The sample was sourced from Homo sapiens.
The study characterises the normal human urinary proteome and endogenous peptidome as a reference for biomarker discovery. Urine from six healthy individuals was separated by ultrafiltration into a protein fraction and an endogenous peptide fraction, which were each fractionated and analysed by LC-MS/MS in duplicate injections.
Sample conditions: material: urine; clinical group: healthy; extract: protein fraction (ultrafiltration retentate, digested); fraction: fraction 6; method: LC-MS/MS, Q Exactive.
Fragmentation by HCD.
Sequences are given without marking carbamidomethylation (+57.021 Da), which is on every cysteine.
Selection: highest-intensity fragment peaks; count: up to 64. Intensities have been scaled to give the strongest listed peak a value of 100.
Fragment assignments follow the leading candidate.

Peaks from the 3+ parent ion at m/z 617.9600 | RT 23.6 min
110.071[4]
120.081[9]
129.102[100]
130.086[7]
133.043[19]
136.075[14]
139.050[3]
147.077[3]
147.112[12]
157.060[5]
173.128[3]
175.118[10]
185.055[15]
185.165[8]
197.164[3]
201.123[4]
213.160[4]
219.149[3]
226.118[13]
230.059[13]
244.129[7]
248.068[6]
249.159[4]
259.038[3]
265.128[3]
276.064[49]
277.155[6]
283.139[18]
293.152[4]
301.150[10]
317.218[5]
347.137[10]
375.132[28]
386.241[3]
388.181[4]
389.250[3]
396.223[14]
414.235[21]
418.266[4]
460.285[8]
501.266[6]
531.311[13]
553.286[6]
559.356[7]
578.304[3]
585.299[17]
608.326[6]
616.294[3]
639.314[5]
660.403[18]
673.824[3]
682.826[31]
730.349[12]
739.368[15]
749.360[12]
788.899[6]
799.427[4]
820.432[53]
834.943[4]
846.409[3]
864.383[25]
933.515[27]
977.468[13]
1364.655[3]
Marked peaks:
* 129.102 = y1-H2O
* 130.086 = y1-NH3
* 133.043 = a1
* 147.112 = y1
* 201.123 = y4-NH3++
* 248.068 = a2
* 276.064 = b2
* 301.150 = int(GDK)
* 317.218 = y3
* 347.137 = a3
* 375.132 = b3
* 388.181 = int(SGDK)
* 414.235 = int(GDKI)
* 418.266 = y4
* 553.286 = y10++
* 639.314 = y12++
* 673.824 = y13-H2O++
* 682.826 = y13++
* 739.368 = y14++
* 749.360 = y7
* 788.899 = y15++
* 846.409 = y16++
* 864.383 = y8
* 977.468 = y9
* 1364.655 = y13
Likeliest peptide: CDVISGDKIN[Deamidated]GNCTGIK, high
Mods: deamidation on N10
Calculated monoisotopic mass: 1850.8502 Da
Intensity explained: 53%
Order not shown by the fragments: G6-D7, G11-C13, G15-I16